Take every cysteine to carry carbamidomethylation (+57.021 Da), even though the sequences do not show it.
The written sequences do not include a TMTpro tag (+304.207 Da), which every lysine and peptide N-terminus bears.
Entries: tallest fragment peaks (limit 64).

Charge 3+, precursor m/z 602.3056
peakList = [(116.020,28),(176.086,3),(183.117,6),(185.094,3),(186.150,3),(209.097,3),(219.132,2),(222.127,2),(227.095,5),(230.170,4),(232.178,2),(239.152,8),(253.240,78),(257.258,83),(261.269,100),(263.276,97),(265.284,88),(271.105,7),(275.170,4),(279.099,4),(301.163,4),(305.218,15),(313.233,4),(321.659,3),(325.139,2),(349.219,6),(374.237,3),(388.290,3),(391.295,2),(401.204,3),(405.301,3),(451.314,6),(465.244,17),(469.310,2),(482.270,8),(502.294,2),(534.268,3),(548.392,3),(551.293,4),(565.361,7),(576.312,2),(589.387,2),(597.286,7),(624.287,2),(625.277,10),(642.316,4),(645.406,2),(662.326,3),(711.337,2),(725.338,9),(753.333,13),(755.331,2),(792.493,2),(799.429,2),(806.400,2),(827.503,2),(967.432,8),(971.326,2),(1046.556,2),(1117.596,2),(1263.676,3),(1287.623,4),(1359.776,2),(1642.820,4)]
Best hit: CCQVDLCNK 90%
Modifications: only the fixed ones | Chemical formula: C61[13C]14H127N17[15N]4O23S3 | Matched intensity: 11% | Organism: Cricetulus griseus | Precursor neutral mass: 1803.895 Da
Assigned peaks: b1 (465.24), b3 (753.33), b2 (625.28), a3 (725.34), b5 (967.43), y2 (565.36), a2 (597.29), y1 (451.31), y8-17^2 (662.33)

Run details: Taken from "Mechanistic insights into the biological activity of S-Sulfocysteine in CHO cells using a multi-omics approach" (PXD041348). Sampled organism(s): Cricetulus griseus. The digesting enzyme was trypsin. The instrument in this experiment was timsTOF Pro.